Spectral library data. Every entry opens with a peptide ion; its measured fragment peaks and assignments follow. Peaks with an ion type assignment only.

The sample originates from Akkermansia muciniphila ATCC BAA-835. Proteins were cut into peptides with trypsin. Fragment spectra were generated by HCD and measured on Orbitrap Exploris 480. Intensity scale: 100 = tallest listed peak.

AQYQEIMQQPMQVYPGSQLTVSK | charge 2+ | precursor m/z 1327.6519
200.103 14 b2+
234.145 11 y2+
258.108 4 int QE
292.129 9 int QY
333.213 6 y3+
363.166 6 b3+
371.192 5 int QEI
421.172 15 int YQE
434.261 12 y4+
491.225 8 b4+
534.257 9 int YQEI
547.345 7 y5+
602.256 5 b5-H2O+
603.243 6 b5-NH3+
619.290 4 int PMQVY
620.268 31 b5+
675.406 5 y6+
705.356 6 a6+
716.328 9 b6-NH3+
733.352 29 b6+
847.372 4 b7-NH3+
864.393 16 b7+
898.499 5 y9-H2O+
916.510 100 y9+
975.428 5 b8-NH3+
992.451 15 b8+
1079.574 46 y10+
1103.488 8 b9-NH3+
1120.509 24 b9+
1178.642 12 y11+
1306.699 6 y12+
1534.794 49 y14+
1645.835 7 y15-NH3+
1662.860 5 y15+
Est. probability: 0.99

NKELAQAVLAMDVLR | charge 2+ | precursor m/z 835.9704
175.119 31 y1+
226.119 22 b2-NH3+
243.145 24 b2+
372.187 32 b3+
704.378 29 y6+
817.460 39 y7+
827.454 35 parent-NH3++
916.527 39 y8+
987.565 57 y9+
1115.624 54 y10+
1186.667 100 y11+
1299.747 47 y12+
1428.786 38 y13+
Est. probability: 0.98